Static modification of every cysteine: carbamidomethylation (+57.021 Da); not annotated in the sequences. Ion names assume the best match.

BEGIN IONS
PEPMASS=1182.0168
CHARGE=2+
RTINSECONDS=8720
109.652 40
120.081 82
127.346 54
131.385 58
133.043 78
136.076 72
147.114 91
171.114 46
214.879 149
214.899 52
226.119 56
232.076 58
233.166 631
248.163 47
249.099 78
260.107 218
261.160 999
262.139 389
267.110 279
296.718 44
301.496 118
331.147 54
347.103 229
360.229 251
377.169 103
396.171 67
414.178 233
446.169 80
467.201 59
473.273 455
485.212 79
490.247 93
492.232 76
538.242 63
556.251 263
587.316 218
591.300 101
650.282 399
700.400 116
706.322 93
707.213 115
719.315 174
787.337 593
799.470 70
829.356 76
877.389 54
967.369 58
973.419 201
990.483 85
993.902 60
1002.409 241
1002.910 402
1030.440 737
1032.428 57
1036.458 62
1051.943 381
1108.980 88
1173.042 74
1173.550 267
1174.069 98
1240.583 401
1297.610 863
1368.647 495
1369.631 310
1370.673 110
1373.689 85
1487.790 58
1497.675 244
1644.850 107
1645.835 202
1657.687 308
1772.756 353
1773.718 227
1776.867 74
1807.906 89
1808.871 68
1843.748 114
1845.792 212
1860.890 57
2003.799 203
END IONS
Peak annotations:
147.114: y1 +K
262.139: y2 +D
377.169: y3 +D
490.247: y4 +L
650.282: y5 +C
787.337: y6 +H
973.419: y7 +W
1030.440: y8 +G
1240.583: y10 +PI
1297.610: y11 +G
1368.647: y12 +A
1497.675: y13 +E
1657.687: y14 +C
829.356: y14²⁺
1772.756: y15 +D
1843.748: y16 +A
2003.799: y17 +C
1002.409: y17²⁺
1051.943: y18²⁺ +V
261.160: b2 +FL
360.229: b3 +V
591.300: b5 +CA
706.322: b6 +D
1108.980: b19²⁺
993.902: y17-NH3²⁺
233.166: a2
171.114: internal-IG
226.119: internal-AGP
232.076: internal-CA
260.107: internal-VC
347.103: internal-CAD
446.169: internal-VCAD
120.081: imm(F)
133.043: imm(C(cam))
1002.910: y17²⁺ M+1
Best match: FLVCADCEAGPIGWHCLDDK
Confidence: 0.99
Could also be: nothing close
Modified residues: only the fixed ones
Elemental formula: C102H151N27O32S3
Monoisotopic mass: 2362.0181 Da
Share of listed intensity explained: 64%
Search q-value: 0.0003
Species: Gallus gallus

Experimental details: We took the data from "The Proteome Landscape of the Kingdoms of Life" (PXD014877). Sample conditions: organism: Gallus gallus; fraction: high-pH fraction 7. Proteolysis: trypsin. MS instrument: Q Exactive | fragmentation: HCD.